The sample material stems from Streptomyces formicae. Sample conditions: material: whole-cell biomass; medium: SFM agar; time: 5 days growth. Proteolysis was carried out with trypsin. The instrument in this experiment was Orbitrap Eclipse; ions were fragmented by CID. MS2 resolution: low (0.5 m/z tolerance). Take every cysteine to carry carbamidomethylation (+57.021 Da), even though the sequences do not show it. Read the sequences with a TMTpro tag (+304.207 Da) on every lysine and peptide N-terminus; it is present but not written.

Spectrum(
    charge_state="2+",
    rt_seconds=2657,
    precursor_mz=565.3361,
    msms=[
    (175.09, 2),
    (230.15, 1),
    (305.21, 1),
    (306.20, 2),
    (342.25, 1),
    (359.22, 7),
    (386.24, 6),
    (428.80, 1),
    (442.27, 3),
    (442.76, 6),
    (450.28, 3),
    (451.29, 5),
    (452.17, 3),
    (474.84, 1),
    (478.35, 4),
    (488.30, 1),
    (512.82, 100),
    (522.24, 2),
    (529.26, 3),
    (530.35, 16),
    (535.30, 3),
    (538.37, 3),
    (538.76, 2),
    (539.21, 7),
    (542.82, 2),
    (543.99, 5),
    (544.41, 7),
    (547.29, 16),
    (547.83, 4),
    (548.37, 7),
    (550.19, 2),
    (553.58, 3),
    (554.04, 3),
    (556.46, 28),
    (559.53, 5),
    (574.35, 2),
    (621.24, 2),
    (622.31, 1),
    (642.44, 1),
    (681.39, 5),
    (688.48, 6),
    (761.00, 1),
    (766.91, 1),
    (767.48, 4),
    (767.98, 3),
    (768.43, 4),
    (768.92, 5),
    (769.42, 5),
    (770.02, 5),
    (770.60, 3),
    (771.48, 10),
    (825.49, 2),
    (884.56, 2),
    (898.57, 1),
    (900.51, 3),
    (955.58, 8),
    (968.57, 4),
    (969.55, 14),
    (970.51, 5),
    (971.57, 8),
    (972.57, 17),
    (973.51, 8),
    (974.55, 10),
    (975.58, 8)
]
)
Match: HSIELAR
Est. probability: 98%
Molecular formula: C43[13C]7H85N13[15N]2O14 | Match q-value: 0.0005 | Source protein: 4-hydroxy-tetrahydrodipicolinate synthase (dapA, A0A291QGG1) | Position in protein: 93-99 | Taxon: Streptomyces formicae | Measured neutral mass: 1128.658 Da
Peak identities:
175.09,y1+
359.22,y3+
442.27,b1+
529.26,b2+
556.46,parent-H2O++
642.44,b3+
688.48,y6+
771.48,b4+
884.56,b5+
955.58,b6+